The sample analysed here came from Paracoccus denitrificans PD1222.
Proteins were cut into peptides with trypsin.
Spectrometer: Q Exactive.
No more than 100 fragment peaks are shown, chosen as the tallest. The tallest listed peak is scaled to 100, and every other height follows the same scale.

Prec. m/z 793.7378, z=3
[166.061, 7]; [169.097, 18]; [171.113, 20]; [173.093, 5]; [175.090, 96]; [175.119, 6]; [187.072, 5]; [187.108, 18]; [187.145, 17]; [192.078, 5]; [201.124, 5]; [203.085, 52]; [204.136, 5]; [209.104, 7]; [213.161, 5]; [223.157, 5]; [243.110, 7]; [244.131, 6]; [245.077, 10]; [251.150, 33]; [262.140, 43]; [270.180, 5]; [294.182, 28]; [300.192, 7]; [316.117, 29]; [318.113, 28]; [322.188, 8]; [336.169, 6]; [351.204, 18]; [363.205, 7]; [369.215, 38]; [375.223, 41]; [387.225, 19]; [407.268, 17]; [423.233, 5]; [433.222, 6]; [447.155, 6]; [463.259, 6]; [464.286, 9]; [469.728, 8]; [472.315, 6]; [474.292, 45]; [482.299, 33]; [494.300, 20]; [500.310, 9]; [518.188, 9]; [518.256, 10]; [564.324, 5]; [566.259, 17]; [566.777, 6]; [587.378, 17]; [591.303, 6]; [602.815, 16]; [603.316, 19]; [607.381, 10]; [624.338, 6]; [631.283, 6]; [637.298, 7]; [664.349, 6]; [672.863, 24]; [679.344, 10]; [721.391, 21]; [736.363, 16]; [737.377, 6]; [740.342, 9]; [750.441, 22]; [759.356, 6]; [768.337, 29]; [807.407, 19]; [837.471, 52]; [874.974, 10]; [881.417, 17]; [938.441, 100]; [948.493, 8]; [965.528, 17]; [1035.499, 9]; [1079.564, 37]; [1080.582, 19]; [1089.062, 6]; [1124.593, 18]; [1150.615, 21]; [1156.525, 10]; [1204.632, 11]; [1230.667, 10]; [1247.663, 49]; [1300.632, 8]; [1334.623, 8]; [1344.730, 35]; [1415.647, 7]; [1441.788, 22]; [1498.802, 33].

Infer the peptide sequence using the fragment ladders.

In neutral form, the 3+ precursor at m/z 793.7378 has a mass of 2378.192 Da.

Start at 19.018 (water plus a proton) and follow the y series from the C-terminus:
y2 262.140: +243.122 = a mass that would fit D + K, or R + S
y3 375.223: +113.083 = L/I
y4 474.292: +99.069 = V
y5 587.378: +113.086 = L/I
y6 750.441: +163.063 = Y
y7 837.471: +87.030 = S
y8 965.528: +128.057 = Q
y9 1079.564: +114.036 = N
y10 1150.615: +71.051 = A
y11 1247.663: +97.048 = P
y12 1344.730: +97.067 = P
y13 1441.788: +97.058 = P
y14 1498.802: +57.014 = G
Step from the last y ion to MH+: 880.40 = an unread stretch

Beginning at a proton (1.007), read the b ions from the N-terminus:
b2 203.085: +202.078 = a mass that would fit A + M, or D + S, or T + T
b3 318.113: +115.028 = D
b4 447.155: +129.042 = E
b5 518.188: +71.033 = A
b6 631.283: +113.095 = L/I
b7 768.337: +137.054 = H
b8 881.417: +113.080 = L/I
b9 938.441: +57.024 = G
b10 1035.499: +97.058 = P
b ion 1300.632: +265.133 = a mass that would fit H + Q

From these steps alone: [202.078 Da]DEALHLGPPPANQSYLVL[243.122 Da]. I and L are not distinguished.

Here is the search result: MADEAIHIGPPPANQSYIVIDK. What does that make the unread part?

The gap of 202.078 is MA, calculated 202.078.
The gap of 243.122 is DK, calculated 243.122.
The whole peptide comes to 2378.194 Da, against 2378.192 measured.

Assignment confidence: confident
Assignments:
m/z 169.097: int. PA
m/z 171.113: int. IG
m/z 175.090: a2
m/z 187.072: int. AD
m/z 203.085: b2
m/z 213.161: int. IV
m/z 223.157: int. IH-CO
m/z 243.110: int. NQ
m/z 244.131: y2-H2O
m/z 245.077: int. DE
m/z 251.150: int. IH
m/z 262.140: y2
m/z 316.117: int. ADE
m/z 318.113: b3
m/z 322.188: int. AIH
m/z 363.205: int. PPPA
m/z 375.223: y3
m/z 447.155: b4
m/z 463.259: int. SYIV
m/z 469.728: b9++
m/z 474.292: y4
m/z 518.188: b5
m/z 518.256: b10++
m/z 566.777: b11++
m/z 587.378: y5
m/z 624.338: y11++
m/z 631.283: b6
m/z 664.349: y12-NH3++
m/z 672.863: y12++
m/z 721.391: y13++
m/z 740.342: a7
m/z 750.441: y6
m/z 768.337: b7
m/z 837.471: y7
m/z 874.974: y16++
m/z 881.417: b8
m/z 938.441: b9
m/z 948.493: y8-NH3
m/z 965.528: y8
m/z 1035.499: b10
m/z 1079.564: y9
m/z 1089.062: y20++
m/z 1124.593: y21++
m/z 1150.615: y10
m/z 1247.663: y11
m/z 1300.632: b13
m/z 1344.730: y12
m/z 1441.788: y13
m/z 1498.802: y14